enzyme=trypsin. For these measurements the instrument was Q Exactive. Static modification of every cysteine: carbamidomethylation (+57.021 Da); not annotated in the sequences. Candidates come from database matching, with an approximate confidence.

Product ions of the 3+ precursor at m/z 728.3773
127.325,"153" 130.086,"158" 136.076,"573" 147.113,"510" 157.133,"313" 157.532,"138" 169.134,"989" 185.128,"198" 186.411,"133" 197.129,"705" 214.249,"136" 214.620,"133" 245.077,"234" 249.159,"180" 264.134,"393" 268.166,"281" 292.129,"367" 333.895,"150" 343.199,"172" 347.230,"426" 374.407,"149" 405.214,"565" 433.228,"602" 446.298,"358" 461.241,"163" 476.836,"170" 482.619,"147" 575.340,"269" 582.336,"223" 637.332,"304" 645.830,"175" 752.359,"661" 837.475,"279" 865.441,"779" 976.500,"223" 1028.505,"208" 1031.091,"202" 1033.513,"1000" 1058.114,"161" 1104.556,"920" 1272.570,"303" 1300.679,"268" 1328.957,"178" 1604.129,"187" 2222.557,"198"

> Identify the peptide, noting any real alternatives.
QYLITYTPVAGGDTQEVTVK (confidence 99%)

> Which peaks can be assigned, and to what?
y1 147.113; y3 347.230; y4 446.298; y5 575.340; y9 976.500; y10 1033.513; y11 1104.556; y13 1300.679; b2 292.129; b3 405.214; y1-NH3 130.086; y6-H2O^2+ 343.199; b7-H2O 865.441; a2 264.134; internal PV-CO 169.134; internal PV 197.129; internal PVA 268.166; internal YTPV 461.241; Y immonium 136.076

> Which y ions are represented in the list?
y1, y3, y4, y5, y9, y10, y11 and y13.

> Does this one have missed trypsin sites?
No missed sites.

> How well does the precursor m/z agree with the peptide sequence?
The calculated m/z is 728.3792, so the error is -2.6 ppm.

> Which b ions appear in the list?
b2 and b3.